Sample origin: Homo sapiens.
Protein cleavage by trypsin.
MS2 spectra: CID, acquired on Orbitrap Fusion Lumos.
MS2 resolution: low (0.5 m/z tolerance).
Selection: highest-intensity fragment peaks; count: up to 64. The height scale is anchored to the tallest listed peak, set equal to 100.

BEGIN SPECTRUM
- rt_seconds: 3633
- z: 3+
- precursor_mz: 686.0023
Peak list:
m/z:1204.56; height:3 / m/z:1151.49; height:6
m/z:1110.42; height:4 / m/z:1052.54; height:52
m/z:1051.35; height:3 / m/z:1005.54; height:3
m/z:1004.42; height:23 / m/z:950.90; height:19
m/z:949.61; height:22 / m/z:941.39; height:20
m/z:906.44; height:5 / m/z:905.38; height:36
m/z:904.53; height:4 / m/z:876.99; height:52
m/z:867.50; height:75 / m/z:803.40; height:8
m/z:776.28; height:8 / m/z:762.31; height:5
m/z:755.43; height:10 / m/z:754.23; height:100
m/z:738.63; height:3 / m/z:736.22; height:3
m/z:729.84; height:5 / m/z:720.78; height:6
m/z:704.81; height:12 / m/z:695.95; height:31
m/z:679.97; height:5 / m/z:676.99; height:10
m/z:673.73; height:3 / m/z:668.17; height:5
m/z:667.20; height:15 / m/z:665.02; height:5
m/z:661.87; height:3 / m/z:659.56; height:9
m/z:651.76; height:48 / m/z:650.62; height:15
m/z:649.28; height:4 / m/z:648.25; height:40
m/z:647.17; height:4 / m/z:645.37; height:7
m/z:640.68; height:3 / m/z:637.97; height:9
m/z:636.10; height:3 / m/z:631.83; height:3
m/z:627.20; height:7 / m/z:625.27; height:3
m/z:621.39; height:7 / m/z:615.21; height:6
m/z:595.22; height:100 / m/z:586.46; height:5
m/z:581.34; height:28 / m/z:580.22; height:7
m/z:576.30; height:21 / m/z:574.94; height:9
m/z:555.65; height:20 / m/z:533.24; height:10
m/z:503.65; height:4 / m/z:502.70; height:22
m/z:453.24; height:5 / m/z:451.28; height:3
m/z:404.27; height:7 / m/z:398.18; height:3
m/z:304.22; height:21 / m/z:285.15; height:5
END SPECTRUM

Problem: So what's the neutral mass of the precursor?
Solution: Applying (m/z − 1.00728) × 3 yields 2054.985 Da.

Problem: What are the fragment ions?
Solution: y2 +ER = 304.22, y4 +FE = 580.22, y5 +S = 667.20, y6 +S = 754.23, y7 +I = 867.50, y8 +H = 1004.42, y8^2 = 502.70, y9 +F = 1151.49, y9^2 = 576.30, y10^2 +E = 640.68, y11^2 +Q = 704.81, y12^2 +D = 762.31, b1 +[+304.2071]-V = 404.27, b2 +E = 533.24, b3 +D = 648.25, b4 +Q = 776.28, b5 +E = 905.38, b6 +F = 1052.54, b7^2 +H = 595.22, b8^2 +I = 651.76, b12^2 = 876.99, b13^2 +E = 941.39, y6-H2O = 736.22, b10-H2O^2 = 729.84, b11-H2O^2 = 803.40, y5 M+1 = 668.17, b5 M+1 = 906.44, y8 M+1 = 1005.54

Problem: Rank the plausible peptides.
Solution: {"[+304.2071]-VEDQEFHISSFEER": "99%"}

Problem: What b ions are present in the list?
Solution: b1, b2, b3, b4, b5, b6, b7, b8, b12 and b13.

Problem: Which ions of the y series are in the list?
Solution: y2, y4, y5, y6, y7, y8, y9, y10, y11 and y12.